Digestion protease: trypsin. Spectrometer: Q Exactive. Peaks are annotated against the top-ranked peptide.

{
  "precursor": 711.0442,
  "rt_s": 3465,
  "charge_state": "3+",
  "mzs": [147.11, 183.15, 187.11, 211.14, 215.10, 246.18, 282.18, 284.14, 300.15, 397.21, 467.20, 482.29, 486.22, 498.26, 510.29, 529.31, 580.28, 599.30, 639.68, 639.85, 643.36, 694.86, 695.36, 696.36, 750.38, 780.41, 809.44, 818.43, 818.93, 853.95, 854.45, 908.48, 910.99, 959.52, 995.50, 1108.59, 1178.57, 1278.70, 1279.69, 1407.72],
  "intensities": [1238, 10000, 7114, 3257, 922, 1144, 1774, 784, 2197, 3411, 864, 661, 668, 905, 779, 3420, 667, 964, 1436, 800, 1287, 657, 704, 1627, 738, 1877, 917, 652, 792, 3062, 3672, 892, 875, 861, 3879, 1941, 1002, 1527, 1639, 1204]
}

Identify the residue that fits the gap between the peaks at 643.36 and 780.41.
Here the gap is 137.05, a match for histidine (H) with its residue mass of 137.06.

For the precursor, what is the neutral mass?
Computed: 2130.111 Da. Method: (m/z − 1.00728) × 3.

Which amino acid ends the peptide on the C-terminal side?
K, lysine.

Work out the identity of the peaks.
y1 +K (147.11), y2 +V (246.18), y4 +PW (529.31), y5 +N (643.36), y6 +H (780.41), y7 +Q (908.48), y8 +S (995.50), y8^2+ (498.26), y9 +I (1108.59), y11 +GL (1278.70), y11^2+ (639.85), y12 +E (1407.72), y14^2+ +DI (818.43), y15^2+ +A (853.95), y17^3+ +PI (639.68), b2 +DV (215.10), y12-18^2+ (695.36), a2 (187.11), internal-PI-28 (183.15), internal-PI (211.14), internal-PIA (282.18), internal-PW (284.14), internal-IAD (300.15), internal-PIAD (397.21), internal-SQHN (467.20), internal-PIADI (510.29), y14^2+ iso1 (818.93), y15^2+ iso1 (854.45)

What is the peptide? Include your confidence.
#1 DVPIADIEGLISQHNPWVK - near certain